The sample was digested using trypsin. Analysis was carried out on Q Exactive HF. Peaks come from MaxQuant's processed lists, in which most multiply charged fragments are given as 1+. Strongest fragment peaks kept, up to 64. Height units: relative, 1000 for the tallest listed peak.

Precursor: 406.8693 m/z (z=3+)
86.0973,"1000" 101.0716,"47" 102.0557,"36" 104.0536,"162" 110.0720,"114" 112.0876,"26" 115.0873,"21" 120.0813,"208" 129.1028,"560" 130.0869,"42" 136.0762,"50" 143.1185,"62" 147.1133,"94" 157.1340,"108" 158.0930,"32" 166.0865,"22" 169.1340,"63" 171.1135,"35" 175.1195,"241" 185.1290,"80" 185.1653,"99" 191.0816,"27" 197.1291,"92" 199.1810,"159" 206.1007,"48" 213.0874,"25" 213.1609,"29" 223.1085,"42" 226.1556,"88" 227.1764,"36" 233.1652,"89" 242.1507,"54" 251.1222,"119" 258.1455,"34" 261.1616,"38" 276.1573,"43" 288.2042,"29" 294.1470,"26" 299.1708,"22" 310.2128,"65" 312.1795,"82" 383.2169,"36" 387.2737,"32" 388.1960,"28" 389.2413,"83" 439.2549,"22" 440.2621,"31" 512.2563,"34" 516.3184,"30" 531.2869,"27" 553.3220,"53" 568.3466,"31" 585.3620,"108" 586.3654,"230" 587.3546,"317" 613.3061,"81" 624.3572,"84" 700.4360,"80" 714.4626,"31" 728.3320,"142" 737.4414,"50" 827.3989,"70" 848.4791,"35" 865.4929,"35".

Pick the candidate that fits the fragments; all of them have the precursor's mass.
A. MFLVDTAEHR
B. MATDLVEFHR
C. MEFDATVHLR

Answer: A

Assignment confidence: 0.99
Fragment assignments:
imm. L/I: 86.0973
imm. E: 102.0557
imm. M: 104.0536
imm. H: 110.0720
imm. R-NH3: 112.0876
imm. F: 120.0813
y1-NH3: 158.0930
y1: 175.1195
a2: 251.1222
y2: 312.1795
y4: 512.2563
y5: 613.3061
y6: 728.3320
y7: 827.3989